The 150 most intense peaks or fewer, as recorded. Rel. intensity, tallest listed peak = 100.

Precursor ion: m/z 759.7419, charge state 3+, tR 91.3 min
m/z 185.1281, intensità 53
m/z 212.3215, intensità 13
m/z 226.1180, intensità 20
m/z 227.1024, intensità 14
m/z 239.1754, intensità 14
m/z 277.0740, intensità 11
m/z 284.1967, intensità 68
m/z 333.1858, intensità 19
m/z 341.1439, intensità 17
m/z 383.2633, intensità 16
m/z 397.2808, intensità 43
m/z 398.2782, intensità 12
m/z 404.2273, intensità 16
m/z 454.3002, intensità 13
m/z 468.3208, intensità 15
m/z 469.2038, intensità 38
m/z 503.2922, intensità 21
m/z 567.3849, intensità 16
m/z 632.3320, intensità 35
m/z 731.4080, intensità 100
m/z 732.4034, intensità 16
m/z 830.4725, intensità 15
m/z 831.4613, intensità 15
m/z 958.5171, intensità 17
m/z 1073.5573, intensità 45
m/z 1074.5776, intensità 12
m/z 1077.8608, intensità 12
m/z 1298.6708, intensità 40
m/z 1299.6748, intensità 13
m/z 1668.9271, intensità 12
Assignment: LAVLVAADPEPQDQVVEVAGTR (confidence 0.99)
Elemental formula: C99H165N27O34; Theoretical neutral mass: 2276.2012 Da; Mass error: +1.2 ppm; Bonds covered: 12 of 21; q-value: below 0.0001; Protein: Fe-S cluster assembly protein HesB (NMQ05_11975, A0ACD4B2H7); Location: 43-64; Residues the ladder does not order: L1-A2, V5-A6, A7-E10, P11-Q12, D13-Q14, G20-R22
Peak annotations:
185.1281  b2+
226.1180  internal PQ
227.1024  internal PE
284.1967  b3+
333.1858  y3+
341.1439  internal PQD
383.2633  internal AVLV
397.2808  b4+
404.2273  y4+
469.2038  internal PQDQ
503.2922  y5+
567.3849  b6+
632.3320  y6+
731.4080  y7+
830.4725  y8+
1073.5573  y10+
1298.6708  y12+
1299.6748  y12+ isotope

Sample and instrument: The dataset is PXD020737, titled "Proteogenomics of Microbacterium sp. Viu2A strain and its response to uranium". Taxonomy: Microbacterium sp. The sample: strain: Viu2A. Digestion was done with trypsin. The spectra were recorded on Q Exactive HF.